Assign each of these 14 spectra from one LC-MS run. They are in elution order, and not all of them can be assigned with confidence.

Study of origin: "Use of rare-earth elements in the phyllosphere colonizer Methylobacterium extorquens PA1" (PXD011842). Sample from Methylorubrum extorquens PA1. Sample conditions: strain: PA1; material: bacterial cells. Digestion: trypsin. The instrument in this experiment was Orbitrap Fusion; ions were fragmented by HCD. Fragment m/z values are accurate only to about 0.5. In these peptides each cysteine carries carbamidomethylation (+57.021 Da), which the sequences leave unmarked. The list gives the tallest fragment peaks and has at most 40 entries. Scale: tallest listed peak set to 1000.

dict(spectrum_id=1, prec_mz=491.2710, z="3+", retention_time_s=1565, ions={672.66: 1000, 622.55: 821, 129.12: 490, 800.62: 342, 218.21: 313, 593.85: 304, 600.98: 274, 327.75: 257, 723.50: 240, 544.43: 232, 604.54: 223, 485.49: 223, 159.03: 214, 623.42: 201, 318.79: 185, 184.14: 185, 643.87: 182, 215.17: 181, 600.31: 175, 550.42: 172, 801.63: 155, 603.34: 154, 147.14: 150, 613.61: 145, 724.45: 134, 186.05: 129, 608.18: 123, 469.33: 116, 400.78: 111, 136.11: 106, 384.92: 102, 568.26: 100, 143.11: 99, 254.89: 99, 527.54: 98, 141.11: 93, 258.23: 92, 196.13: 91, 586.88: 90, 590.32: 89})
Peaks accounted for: y5 672.66 | b4 544.43 | a1 129.12 | y6 or b7 800.62 | p-H2O+++ 485.49
Potential peptides:
* (carb)-LARCGAQIERVR (tentative, 45%)
* another sequence or form (tentative, 55%)
Neutral mass: 1470.791 Da

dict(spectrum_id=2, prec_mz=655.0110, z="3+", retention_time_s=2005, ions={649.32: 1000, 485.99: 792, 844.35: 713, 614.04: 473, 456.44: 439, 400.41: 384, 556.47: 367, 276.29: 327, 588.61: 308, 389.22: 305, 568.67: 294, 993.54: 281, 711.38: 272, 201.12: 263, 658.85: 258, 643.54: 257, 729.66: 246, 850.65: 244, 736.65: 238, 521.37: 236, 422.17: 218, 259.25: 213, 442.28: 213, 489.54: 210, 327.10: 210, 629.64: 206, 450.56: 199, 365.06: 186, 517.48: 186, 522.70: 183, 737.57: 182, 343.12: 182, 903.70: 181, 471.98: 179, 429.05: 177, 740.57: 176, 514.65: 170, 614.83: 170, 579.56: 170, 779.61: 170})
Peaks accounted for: y2 276.29 | y4 568.67 | y6 736.65 | y7 850.65 | b7++ 365.06 | b9++ 485.99 | b10++ 521.37 | b12++ 614.04 | b13+++ 442.28 | b15++ 779.61 | b16++ 844.35 | a6 629.64 | y17++ or y8-H2O 903.70
Potential peptides:
* RRGSSIALEAANPAYETR isolated at M+1 (firm, 98%)
Explained intensity: 37% | Organism: Methylorubrum extorquens | Neutral mass: 1962.011 Da (M+1 peak)

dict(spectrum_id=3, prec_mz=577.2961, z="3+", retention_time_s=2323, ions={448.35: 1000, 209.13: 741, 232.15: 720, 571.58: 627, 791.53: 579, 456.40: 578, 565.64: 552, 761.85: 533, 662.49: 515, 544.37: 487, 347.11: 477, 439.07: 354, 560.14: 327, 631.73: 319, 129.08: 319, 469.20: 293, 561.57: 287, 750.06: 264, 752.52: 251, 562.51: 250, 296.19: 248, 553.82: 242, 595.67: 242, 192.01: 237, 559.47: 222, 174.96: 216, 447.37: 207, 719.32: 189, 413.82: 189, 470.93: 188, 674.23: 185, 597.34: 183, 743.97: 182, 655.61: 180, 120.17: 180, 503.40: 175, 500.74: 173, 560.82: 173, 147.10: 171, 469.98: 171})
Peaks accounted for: y2 232.15 | y3 347.11 | y4 448.35 | y6 662.49 | y7 791.53 | y9++ 503.40 | y10++ 560.82 | y14++ 761.85 | y15+++ 553.82 | b2 209.13 | b3 296.19 | b8++ 413.82 | b14++ 750.06 | y14-H2O++ 752.52 | p-H2O+++ 571.58
Potential peptides:
* AHSSVKDTIETLTN(deam)GR (firm, 99%)
Explained intensity: 50% | Neutral mass: 1728.866 Da

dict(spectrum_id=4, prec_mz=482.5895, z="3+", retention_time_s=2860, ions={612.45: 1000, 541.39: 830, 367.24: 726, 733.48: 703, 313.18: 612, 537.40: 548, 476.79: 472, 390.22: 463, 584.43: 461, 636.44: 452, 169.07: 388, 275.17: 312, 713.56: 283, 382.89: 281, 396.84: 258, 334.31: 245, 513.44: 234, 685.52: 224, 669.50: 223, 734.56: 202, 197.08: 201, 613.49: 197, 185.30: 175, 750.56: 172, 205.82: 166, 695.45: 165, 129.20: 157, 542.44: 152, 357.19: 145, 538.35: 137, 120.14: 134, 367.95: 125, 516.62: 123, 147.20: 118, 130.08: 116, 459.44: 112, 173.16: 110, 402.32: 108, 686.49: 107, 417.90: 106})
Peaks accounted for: y1 147.20 | y3 275.17 | y4 390.22 | y5 537.40 | y6 636.44 | y7 733.48 | y7++ 367.24 | y8++ 417.90 | b3 313.18 | b4++ 205.82 | b5 541.39 | b6 612.45 | b7 713.56 | b7++ 357.19 | b7-H2O 695.45 | b8-H2O++ 396.84 | a6 584.43 | a1 or y1-H2O 129.20 | p-H2O+++ 476.79 | Imm-F 120.14 | y5 iso1 538.35 | b5 iso1 542.44 | b6 iso1 613.49 | y7 iso1 734.56
Potential peptides:
* RGVPMATPVFN(deam)GAK (firm, 99%)
Explained intensity: 75% | Organism: Methylorubrum extorquens | Neutral mass: 1444.747 Da

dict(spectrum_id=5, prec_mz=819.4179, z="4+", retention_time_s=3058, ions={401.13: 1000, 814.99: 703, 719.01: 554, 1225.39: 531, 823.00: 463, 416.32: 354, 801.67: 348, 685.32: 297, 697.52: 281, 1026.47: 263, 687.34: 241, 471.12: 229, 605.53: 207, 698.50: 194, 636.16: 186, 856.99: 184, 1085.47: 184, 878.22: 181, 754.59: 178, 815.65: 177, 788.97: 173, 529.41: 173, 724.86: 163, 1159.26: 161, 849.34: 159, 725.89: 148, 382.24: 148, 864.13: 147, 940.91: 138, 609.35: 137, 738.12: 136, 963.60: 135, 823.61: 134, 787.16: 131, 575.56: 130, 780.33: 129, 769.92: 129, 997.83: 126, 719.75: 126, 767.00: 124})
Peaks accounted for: y4 416.32 | y5 529.41 | y7 697.52 | y9++ 471.12 | y21++ 1026.47 | b24++ 1225.39 | a9 963.60 | y17++ or b16-H2O++ 849.34 | p-H2O++++ 814.99
Potential peptides:
* EAGVHRPMLACGNLAHGFAASGEDKPAIIAGR isolated at M+1 (good, 90%)
Explained intensity: 29% | Organism: Methylorubrum extorquens | Neutral mass: 3273.642 Da (M+1 peak)

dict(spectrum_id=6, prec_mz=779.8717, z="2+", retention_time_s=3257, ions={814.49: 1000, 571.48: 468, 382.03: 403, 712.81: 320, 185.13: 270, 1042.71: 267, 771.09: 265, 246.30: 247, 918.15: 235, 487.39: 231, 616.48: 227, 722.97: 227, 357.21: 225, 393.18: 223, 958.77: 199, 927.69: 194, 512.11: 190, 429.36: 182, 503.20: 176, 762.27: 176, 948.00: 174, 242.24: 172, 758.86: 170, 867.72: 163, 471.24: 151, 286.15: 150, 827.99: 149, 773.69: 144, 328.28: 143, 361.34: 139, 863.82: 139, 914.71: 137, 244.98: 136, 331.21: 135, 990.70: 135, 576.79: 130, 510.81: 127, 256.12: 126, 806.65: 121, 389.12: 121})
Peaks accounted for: y2 246.30 | y3 361.34 | y5 571.48 | y8 814.49 | y9 927.69 | y10 1042.71 | b4 331.21 | b3-H2O 242.24 | p-H2O++ 771.09
Potential peptides:
* GDSASVDLN(deam)GAPLDAR (good, 85%)
* another sequence or form (speculative, 15%)
Explained intensity: 34% | Organism: Methylorubrum extorquens | Neutral mass: 1557.729 Da

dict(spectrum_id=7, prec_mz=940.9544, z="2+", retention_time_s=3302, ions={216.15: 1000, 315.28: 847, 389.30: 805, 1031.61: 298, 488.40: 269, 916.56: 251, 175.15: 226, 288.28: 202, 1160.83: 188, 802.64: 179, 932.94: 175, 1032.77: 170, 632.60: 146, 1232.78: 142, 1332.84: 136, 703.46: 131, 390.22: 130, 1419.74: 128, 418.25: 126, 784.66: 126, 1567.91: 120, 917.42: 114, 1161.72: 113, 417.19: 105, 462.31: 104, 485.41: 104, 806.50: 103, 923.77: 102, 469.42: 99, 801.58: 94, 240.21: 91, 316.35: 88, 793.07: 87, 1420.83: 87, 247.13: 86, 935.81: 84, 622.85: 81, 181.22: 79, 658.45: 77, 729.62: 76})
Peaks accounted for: y1 175.15 | y2 288.28 | y3 389.30 | y4 488.40 | y7 801.58 | y8 916.56 | y9 1031.61 | y12 1332.84 | y13 1419.74 | b2 216.15 | b3 315.28 | b4 462.31 | b7-H2O 703.46 | y3 iso1 390.22 | y8 iso1 917.42 | y9 iso1 1032.77 | y13 iso1 1420.83
Potential peptides:
* SQVFSTAEDN(deam)QNAVTIR (fair, 80%)
* SQVFSTAEDNQN(deam)AVTIR (speculative, 10%)
* SQVFSTAEDNQ(deam)NAVTIR (speculative, 5%)
Organism: Methylorubrum extorquens | Neutral mass: 1879.894 Da

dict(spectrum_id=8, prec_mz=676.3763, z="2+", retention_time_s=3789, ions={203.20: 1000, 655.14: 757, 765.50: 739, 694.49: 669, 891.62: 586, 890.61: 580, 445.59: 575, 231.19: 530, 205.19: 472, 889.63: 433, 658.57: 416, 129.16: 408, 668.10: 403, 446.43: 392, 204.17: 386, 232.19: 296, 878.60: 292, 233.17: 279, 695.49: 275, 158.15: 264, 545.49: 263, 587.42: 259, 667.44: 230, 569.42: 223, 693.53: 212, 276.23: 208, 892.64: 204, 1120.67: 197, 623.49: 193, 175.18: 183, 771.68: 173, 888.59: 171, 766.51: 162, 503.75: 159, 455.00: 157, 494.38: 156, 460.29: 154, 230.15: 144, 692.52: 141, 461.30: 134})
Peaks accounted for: y1 175.18 | y2 276.23 | y5 545.49 | y6 658.57 | y7 771.68 | y8++ 455.00 | b2 158.15 | b7 694.49 | p-H2O++ 667.44 | b7 iso1 695.49
Potential peptides:
* (carb)-GGQGTHLLGLVTR (tentative, 40%)
* another sequence or form (tentative, 60%)
Neutral mass: 1350.738 Da

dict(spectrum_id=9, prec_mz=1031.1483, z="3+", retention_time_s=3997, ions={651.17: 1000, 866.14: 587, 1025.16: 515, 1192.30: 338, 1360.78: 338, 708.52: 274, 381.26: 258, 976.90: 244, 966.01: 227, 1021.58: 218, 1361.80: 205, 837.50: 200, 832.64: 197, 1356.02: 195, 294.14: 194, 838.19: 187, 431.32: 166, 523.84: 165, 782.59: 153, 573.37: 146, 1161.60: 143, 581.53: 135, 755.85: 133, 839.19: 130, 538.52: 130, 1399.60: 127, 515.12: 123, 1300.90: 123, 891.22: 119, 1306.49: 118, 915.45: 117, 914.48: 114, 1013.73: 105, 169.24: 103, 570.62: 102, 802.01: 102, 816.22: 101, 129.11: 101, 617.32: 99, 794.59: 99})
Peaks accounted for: y2 294.14 | y3 381.26 | y7 837.50 | y9++ 538.52 | y11 1300.90 | y11++ 651.17 | y15++ 866.14 | b5 573.37 | b10++ 523.84 | b11 1161.60 | b11++ 581.53 | b13 1360.78 | b22++ 1192.30 | b24++ 1306.49 | b25++ 1356.02 | b26++ 1399.60 | b15-H2O++ 755.85 | y6 or y12++ 708.52 | p-H2O+++ 1025.16 | b13 iso1 1361.80
Potential peptides:
* RVMADGSDLTDAQPAFDPQTHEPMVSFK isolated at M+1 (tentative, 60%)
* RVMADGSDLTDAQ(deam)PAFDPQTHEPMVSFK (speculative, 20%)
* RVMADGSDLTDAQPAFDPQ(deam)THEPMVSFK (speculative, 5%)
* another sequence or form (speculative, 15%)
Organism: Methylorubrum extorquens | Neutral mass: 3090.423 Da (M+1 peak)

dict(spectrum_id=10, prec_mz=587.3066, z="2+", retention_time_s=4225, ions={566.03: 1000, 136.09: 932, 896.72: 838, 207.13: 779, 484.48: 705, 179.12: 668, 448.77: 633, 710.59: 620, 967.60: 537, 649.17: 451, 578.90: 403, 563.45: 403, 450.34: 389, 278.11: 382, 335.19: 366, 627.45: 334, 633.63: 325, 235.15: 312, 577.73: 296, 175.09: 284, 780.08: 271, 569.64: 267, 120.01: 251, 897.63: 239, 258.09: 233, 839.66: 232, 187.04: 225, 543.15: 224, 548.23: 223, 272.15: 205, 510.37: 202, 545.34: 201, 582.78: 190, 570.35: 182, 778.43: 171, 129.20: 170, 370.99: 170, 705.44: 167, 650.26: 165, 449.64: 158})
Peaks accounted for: y3 450.34 | y4 563.45 | y5 710.59 | y6 839.66 | y7 896.72 | y7++ 448.77 | y8 967.60 | y8++ 484.48 | b1 207.13 | b2 278.11 | b3 335.19 | y1-H2O 129.20 | a1 179.12 | Imm-F 120.01 | Imm-Y 136.09 | y7 iso1 897.63
Potential peptides:
* (carb)-YAGEFIFRK (good, 85%)
* another sequence or form (speculative, 15%)
Explained intensity: 55% | Organism: Methylorubrum extorquens | Neutral mass: 1172.599 Da

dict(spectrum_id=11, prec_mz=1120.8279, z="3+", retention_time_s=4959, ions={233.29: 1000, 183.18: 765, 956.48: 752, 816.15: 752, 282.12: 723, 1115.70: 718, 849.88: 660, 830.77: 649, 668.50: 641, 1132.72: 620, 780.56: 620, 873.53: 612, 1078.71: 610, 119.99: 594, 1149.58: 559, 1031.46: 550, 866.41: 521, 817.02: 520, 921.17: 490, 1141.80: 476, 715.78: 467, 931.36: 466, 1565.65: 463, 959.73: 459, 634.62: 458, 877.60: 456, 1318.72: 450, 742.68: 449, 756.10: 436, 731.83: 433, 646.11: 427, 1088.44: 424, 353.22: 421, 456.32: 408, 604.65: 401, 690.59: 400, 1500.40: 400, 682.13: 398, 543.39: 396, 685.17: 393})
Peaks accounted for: y2 233.29 | y7 816.15 | y8 931.36 | y9 1078.71 | y10 1149.58 | y21++ 1088.44 | b23++ 1141.80
Potential peptides:
* FRTFEGMASASEEDAPLAAGATAFDSHDDELT isolated at M+1 (good, 90%)
Explained intensity: 20% | Neutral mass: 3359.462 Da (M+1 peak)

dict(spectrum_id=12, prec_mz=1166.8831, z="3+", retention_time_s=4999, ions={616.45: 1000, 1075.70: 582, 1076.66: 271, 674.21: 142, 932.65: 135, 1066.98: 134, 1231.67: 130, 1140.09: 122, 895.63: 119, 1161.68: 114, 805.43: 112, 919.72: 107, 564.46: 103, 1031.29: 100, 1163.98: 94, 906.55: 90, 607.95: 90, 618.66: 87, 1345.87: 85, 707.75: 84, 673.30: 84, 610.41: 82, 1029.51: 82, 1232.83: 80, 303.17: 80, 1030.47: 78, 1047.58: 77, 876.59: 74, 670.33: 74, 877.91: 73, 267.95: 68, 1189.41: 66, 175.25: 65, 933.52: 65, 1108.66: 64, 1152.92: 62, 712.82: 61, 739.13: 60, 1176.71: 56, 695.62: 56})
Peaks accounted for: y1 175.25 | y2 303.17 | y5 618.66 | y8 932.65 | y9 1047.58 | y11 1231.67 | y11++ 616.45 | y12 1345.87 | y12++ 673.30 | y13++ 739.13 | y20++ 1075.70 | y22++ 1189.41 | b7 695.62 | b9 895.63 | y9-H2O 1029.51 | b6-H2O 564.46 | y8 iso1 933.52 | y11 iso1 1232.83
Potential peptides:
* ELGPQGITVNLVQPGSTDTDMNPSN(deam)GEQSDLQR (fair, 80%)
* ELGPQGITVNLVQPGSTDTDMNPSNGEQ(deam)SDLQR (speculative, 5%)
* another sequence or form (speculative, 15%)
Neutral mass: 3497.627 Da

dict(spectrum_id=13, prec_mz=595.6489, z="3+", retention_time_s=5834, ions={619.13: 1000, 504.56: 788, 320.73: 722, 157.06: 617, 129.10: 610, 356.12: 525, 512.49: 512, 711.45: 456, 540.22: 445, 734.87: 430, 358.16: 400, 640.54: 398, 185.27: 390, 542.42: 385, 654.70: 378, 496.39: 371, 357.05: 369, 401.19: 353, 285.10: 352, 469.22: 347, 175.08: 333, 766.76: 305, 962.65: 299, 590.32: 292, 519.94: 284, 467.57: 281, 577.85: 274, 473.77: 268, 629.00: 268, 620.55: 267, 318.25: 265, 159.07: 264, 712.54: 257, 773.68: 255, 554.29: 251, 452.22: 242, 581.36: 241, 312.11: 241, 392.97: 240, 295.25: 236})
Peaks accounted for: -
Potential peptides: none found
Neutral mass: 1783.925 Da

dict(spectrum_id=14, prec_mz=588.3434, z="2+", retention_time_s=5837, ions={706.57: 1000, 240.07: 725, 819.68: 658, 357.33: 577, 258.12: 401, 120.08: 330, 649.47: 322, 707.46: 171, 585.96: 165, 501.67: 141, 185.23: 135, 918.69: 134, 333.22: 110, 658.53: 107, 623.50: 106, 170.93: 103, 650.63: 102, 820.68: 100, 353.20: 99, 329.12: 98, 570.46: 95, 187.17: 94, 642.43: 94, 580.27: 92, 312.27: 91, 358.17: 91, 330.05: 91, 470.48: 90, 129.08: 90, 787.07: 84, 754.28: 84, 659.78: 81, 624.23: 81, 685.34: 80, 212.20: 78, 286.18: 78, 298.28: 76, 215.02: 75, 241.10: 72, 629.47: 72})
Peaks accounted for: y5 649.47 | y6 706.57 | y7 819.68 | y8 918.69 | b2 258.12 | b3 357.33 | b4 470.48 | b3 iso1 358.17 | y5 iso1 650.63 | y6 iso1 707.46 | y7 iso1 820.68
Potential peptides:
* (carb)-TLVLGPYLTR (good, 85%)
* another sequence or form (speculative, 15%)
Explained intensity: 50% | Organism: Methylorubrum extorquens | Neutral mass: 1174.672 Da